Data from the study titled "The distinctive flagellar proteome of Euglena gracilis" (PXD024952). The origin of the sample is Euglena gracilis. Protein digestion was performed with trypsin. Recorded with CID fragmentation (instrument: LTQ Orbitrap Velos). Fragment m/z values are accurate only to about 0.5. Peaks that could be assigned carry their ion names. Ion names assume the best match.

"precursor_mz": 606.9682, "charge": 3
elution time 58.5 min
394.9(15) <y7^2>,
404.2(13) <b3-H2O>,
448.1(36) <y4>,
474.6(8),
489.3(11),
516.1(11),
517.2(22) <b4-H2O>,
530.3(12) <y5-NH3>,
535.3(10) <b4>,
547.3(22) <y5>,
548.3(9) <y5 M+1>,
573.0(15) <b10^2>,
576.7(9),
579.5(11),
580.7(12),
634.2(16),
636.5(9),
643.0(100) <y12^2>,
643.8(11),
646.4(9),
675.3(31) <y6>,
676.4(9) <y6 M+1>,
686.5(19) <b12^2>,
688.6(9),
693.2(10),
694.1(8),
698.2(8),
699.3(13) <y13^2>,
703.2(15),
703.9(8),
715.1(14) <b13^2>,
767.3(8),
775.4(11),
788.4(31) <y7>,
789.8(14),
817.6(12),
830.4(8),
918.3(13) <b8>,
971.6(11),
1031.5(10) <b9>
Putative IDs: {"EYELPDGNIIQVGSER": "high"}
Modifications: none; Elemental formula: C78H123N21O29; Theoretical neutral mass: 1817.8796 Da; Precursor mass error: +1.8 ppm; Explained intensity: 63%; Backbone bonds with an ion: 8 of 15; Protein: Actin (O65204); Protein positions: 241-256; Observed mass: 1817.883 Da